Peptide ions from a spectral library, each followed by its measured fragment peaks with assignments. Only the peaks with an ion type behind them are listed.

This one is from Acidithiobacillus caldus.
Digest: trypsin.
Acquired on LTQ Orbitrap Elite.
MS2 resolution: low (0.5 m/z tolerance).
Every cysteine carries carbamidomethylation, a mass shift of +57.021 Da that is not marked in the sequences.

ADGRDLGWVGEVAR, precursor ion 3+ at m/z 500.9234
[169.08,2] b2-H2O
[175.10,2] y1
[187.06,3] b2
[228.11,5] y2-H2O
[229.06,9] y2-NH3
[246.11,5] y2
[258.10,3] b5++
[315.69,16] y6++
[345.20,16] y3
[436.23,31] b8++
[485.76,97] b9++
[531.30,100] y5
[532.30,16] y5 M+1
[628.31,9] b6 or b12++
[630.39,15] y6
[685.40,5] b7
[871.49,15] b8
[872.43,4] b8 M+1
Confidence in the match: 99%

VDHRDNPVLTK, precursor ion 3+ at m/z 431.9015
[129.04,3] y1-H2O
[147.06,5] y1
[187.10,5] a2
[215.08,8] b2
[248.14,2] y2
[279.18,9] y5++
[312.16,17] b5++ or b8+++
[361.20,23] y3
[369.15,11] b6++
[398.89,26] y10+++
[425.89,100] precursor-H2O+++
[467.24,17] b8++
[471.80,10] y8++
[523.78,16] b9++
[540.31,91] y9++
[557.37,19] y5
[574.33,17] b10++
[597.83,63] y10++
[671.43,7] y6
[737.37,5] b6
[786.39,1] y7
Confidence in the match: 99%

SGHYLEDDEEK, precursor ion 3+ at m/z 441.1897
[135.98,4] Y immonium
[146.98,5] y1
[258.13,9] y2-H2O
[276.11,24] y2
[318.11,18] y5++
[335.12,29] b6-H2O++
[344.12,56] b6++
[401.65,30] b7++
[435.17,100] precursor-H2O+++
[459.16,8] b8++
[514.69,12] b9-H2O++
[520.24,38] y4
[521.20,8] y4 M+1
[523.71,16] b9++
[558.23,25] b5
[559.32,11] b5 M+1
[635.26,88] y5
[636.24,22] y5 M+1
[687.30,18] b6
[688.29,7] b6 M+1
[746.27,7] y6-H2O
[747.34,1] y6-H2O M+1
[764.29,18] y6
[802.37,3] b7
[803.44,2] b7 M+1
Confidence in the match: 99%

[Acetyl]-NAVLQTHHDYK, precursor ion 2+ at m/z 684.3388
[228.07,12] b2
[292.16,7] y2-H2O
[299.14,8] a3
[310.19,35] y2 or b3-NH3
[327.19,16] b3
[412.23,3] a4
[425.23,8] y3
[440.30,10] b4
[529.85,8] b9++
[562.33,15] y4
[597.33,14] y10-H2O++
[606.42,15] y10++
[611.38,14] b10++
[641.47,38] a6
[675.42,100] precursor-H2O++
[782.46,2] y6-H2O
[788.51,4] b7-H2O
[800.46,22] y6
[801.52,7] y6 M+1
[806.54,11] b7
[807.50,3] b7 M+1
[911.52,16] y7-NH3
[928.55,18] y7
[929.51,8] y7 M+1
[943.61,10] b8
[1023.67,6] y8-H2O
[1041.59,28] y8
[1042.66,19] y8 M+1
[1058.61,66] b9
[1059.61,34] b9 M+1
[1221.70,8] b10
[1222.64,3] b10 M+1
Confidence in the match: 99%

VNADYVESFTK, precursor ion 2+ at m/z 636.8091
[197.00,5] b2-NH3
[214.03,26] b2
[285.05,18] b3
[383.16,11] b4-NH3
[395.24,11] y3
[400.16,18] b4
[482.22,43] y4
[535.19,11] a5
[546.17,21] b5-NH3
[563.23,19] b5
[611.29,59] y5
[627.77,67] precursor-H2O++
[645.31,17] b6-NH3
[662.28,21] b6
[710.33,71] y6
[711.42,17] y6 M+1
[791.46,6] b7
[873.41,66] y7
[874.38,23] y7 M+1
[988.44,64] y8
[989.45,24] y8 M+1
[1059.48,100] y9
[1060.46,35] y9 M+1
[1173.42,9] y10
Confidence in the match: 99%